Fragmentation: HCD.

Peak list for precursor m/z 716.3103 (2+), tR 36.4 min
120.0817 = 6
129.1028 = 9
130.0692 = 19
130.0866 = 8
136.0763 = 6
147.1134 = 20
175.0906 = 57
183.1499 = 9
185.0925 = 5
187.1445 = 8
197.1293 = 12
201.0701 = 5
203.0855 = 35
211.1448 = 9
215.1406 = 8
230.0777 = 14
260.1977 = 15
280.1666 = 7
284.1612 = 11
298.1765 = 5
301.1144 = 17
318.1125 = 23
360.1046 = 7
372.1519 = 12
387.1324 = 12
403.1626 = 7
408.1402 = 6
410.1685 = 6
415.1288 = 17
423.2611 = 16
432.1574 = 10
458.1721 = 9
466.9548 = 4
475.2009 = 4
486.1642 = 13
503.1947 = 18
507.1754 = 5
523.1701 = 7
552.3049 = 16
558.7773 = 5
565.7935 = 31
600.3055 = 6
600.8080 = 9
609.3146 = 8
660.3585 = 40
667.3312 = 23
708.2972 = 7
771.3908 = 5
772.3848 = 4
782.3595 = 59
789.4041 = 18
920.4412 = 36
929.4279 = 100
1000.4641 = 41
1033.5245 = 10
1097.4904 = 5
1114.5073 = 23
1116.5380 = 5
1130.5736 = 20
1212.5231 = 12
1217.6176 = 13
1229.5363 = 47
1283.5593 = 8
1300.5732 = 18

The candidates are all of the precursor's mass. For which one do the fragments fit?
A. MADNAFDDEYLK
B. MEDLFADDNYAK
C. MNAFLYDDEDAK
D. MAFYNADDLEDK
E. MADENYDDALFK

Chosen: A (MADNAFDDEYLK). Matched b and y ions stand at 15 for A, 2 for B, 2 for C, 4 for D and 6 for E.

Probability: 99%
Peak annotations: Imm-F at 120.0817, y1-H2O at 129.1028, y1-NH3 at 130.0866, Imm-Y at 136.0763, y1 at 147.1134, a2 at 175.0906, b2 at 203.0855, int. DN at 230.0777, y2 at 260.1977, int. ADN at 301.1144, b3 at 318.1125, int. DDE at 360.1046, int. ADNA at 372.1519, int. DEY at 408.1402, b4-NH3 at 415.1288, y3 at 423.2611, b4 at 432.1574, a5 at 475.2009, b5-NH3 at 486.1642, b5 at 503.1947, int. FDDE at 507.1754, int. DDEY at 523.1701, y4 at 552.3049, y5 at 667.3312, y6 at 782.3595, y7 at 929.4279, y8 at 1000.4641, y9-NH3 at 1097.4904, y9 at 1114.5073, y10 at 1229.5363, y11 at 1300.5732